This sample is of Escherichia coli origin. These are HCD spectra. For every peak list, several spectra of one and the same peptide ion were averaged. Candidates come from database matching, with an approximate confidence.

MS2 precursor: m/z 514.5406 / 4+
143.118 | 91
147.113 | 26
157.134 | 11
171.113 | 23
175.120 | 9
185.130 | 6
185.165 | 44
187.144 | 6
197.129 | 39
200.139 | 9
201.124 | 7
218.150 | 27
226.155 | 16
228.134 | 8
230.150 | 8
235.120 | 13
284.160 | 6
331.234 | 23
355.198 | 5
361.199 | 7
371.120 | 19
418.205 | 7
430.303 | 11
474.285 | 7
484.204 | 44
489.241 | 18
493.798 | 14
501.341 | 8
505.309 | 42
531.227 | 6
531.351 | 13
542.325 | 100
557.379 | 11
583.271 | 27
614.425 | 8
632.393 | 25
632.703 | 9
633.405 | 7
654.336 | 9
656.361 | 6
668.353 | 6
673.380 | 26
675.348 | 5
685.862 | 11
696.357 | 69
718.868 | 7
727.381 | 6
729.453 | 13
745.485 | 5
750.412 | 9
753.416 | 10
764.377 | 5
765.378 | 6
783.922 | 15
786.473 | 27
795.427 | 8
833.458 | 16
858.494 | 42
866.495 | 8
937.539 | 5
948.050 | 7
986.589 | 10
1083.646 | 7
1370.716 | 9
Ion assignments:
ion	m/z
y1	147.113
y2	218.150
y3	331.234
y4	430.303
y5	501.341
y6	614.425
y7	729.453
y8	858.494
y9	986.589
y9^2	493.798
y10	1083.646
y10^2	542.325
y13	1370.716
y13^2	685.862
y2-H2O	200.139
y2-NH3	201.124
a2	185.165
int PKE	355.198
Peptide: A(+42.05)VIVIM(+15.99)GDDPKEDLAVLAK
P(correct): 0.99
Modifications: trimethylation on A1 and oxidation on M6; Matched intensity: 34%; Cleavages seen: 11 of 18; Source protein: Inner membrane lipoprotein DcrB (dcrB, P0AEE1); Organism: Escherichia coli